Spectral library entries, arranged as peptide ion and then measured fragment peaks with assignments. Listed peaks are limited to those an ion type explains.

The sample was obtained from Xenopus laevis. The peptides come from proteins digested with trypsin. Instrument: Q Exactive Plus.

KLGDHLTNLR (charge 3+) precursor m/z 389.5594
84.08 100 Imm-K-NH3
86.10 83 Imm-L/I
110.07 31 Imm-H
175.12 9 y1
216.10 3 TN internal
223.15 3 HL-CO internal
251.15 3 HL internal
267.64 3 b5-NH3 2+
271.18 2 y2-NH3
288.20 2 y2
310.11 9 GDH internal
377.22 15 y6 2+
383.88 3 precursor-NH3 3+
385.22 3 y3-NH3
397.21 4 b4-NH3
402.24 10 y3
423.20 6 LGDH internal
434.73 3 y7 2+
454.24 5 y8-H2O 2+
463.24 15 y8 2+
503.29 44 y4
510.78 7 y9-H2O 2+
519.79 17 y9 2+
534.26 6 b5-NH3
551.29 7 b5
616.38 23 y5
How sure: secure

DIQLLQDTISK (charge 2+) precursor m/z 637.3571
88.04 2 a1
101.07 32 Imm-Q
129.10 4 y1-H2O
130.09 3 y1-NH3
147.11 8 y1
199.18 2 LL-CO internal
201.12 100 a2
214.16 7 IQ-CO internal
216.13 3 y2-H2O
227.17 2 LL internal
229.12 25 b2
234.14 16 y2
242.15 14 IQ internal
327.13 2 QDT-H2O internal
339.17 2 b3-H2O
345.14 3 QDT internal
347.23 6 y3
355.23 2 IQL internal
357.18 42 b3
448.28 7 y4
458.22 3 LQDT internal
470.26 11 b4
514.29 11 y9-H2O 2+
563.30 14 y5
673.35 3 y6-H2O
674.33 9 y6-NH3
691.36 18 y6
804.45 31 y7
917.53 19 y8
1028.56 3 y9-NH3
1029.56 3 y9-NH3 isotope
1045.59 4 y9
How sure: probable

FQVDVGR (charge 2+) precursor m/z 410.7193
72.08 9 Imm-V
101.07 1 Imm-Q
112.09 1 Imm-R-NH3
120.08 100 Imm-F
158.09 1 y1-NH3
175.12 8 y1
215.11 4 y2-NH3
232.14 5 y2
259.11 10 b2-NH3
276.13 16 b2
314.18 4 y3-NH3
328.18 7 y6-H2O 2+
331.21 35 y3
446.23 17 y4
545.30 39 y5
656.33 12 y6-NH3
673.36 4 y6
How sure: secure

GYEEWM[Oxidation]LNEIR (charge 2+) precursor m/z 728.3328
102.06 8 Imm-E
104.05 2 Imm-M
136.08 34 Imm-Y
159.09 14 Imm-W
175.12 22 y1
193.10 100 a2
221.09 48 b2
231.10 4 EE-CO internal
241.08 8 EE-H2O internal
259.09 14 EE internal
265.12 3 YE-CO internal
288.20 25 y2
293.11 5 YE internal
334.12 4 WM[Oxidation] internal
350.13 14 b3
417.24 10 y3
422.16 2 YEE internal
457.25 2 y7-CH4SO 2+
479.17 5 b4
480.73 4 y7-NH3 2+
489.25 3 y7 2+
514.26 3 y4-NH3
531.29 27 y4
627.35 2 y5-NH3
644.37 36 y5
665.25 2 b5
791.41 25 y6
913.49 35 y7-CH4SO
977.49 22 y7
1042.53 22 y8-CH4SO
1106.53 14 y8
1171.57 11 y9-CH4SO
1217.56 2 y9-H2O
1235.57 7 y9
How sure: secure